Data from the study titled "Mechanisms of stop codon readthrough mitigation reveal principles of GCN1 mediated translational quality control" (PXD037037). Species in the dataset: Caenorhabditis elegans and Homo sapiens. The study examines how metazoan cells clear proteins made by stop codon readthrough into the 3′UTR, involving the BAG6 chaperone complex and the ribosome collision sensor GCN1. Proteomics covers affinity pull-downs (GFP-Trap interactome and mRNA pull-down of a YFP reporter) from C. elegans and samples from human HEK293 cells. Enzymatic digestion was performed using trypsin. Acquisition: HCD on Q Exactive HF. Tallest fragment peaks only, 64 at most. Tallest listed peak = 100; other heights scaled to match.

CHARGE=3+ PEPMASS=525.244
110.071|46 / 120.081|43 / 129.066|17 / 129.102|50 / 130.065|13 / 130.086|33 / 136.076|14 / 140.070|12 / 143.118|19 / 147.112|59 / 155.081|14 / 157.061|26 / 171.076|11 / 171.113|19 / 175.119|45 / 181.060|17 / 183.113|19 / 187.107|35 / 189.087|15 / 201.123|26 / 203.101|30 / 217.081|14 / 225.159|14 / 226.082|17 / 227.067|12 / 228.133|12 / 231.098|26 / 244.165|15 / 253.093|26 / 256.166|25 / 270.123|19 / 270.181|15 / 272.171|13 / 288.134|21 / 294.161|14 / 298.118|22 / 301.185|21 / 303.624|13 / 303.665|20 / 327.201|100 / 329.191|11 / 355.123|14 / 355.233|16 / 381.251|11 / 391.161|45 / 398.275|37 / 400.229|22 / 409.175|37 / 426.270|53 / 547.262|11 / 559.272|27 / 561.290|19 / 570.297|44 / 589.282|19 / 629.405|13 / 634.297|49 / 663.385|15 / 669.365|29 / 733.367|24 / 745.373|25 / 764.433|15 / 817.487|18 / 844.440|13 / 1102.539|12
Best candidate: ENEVEEVK(+58.01)EEGPK 75%; alternatively none of these 25%
Observed mass: 1572.710 Da
Peak annotations: 147.112 -> y1, 244.165 -> y2, 301.185 -> y3, 559.272 -> y5, 745.373 -> y6, 844.440 -> y7, 1102.539 -> y9, 129.102 -> y1-H2O, 130.086 -> y1-NH3, 226.082 -> b2-H2O, 227.067 -> b2-NH3, 355.123 -> b3-H2O